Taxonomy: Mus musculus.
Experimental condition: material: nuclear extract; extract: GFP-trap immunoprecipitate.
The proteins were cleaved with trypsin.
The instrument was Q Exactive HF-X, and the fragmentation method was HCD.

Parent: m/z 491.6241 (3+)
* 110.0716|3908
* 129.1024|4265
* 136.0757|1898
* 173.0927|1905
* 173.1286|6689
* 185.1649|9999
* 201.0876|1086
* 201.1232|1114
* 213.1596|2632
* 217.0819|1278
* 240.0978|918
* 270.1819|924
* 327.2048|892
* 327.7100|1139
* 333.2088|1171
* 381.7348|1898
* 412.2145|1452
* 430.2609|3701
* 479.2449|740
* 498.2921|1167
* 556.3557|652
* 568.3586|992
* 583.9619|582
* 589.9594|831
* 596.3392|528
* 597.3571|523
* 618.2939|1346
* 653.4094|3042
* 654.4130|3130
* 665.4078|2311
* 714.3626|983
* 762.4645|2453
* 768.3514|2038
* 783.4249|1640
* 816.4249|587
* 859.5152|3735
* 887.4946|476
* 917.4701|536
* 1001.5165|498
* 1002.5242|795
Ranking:
1. LVGATATPPPPPKAR	90%
Mods: none | Elemental formula: C67H113N19O18 | Calculated monoisotopic mass: 1471.8511 Da | Backbone bonds with an ion: 6 of 14 | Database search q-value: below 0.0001 | From protein: UAP56-interacting factor (Fyttd1, Q91Z49) | Observed mass: 1471.850 Da | Order taken from the database: L1-V2, A4-T7, P11-R15
Peak assignments:
m/z 173.09: internal-AT
m/z 185.16: a2
m/z 213.16: b2
m/z 270.18: b3
m/z 333.21: y6++
m/z 381.73: y7++
m/z 430.26: y8++
m/z 568.36: y5
m/z 596.34: b7-H2O
m/z 665.41: y6
m/z 762.46: y7
m/z 859.52: y8
m/z 887.49: b10-H2O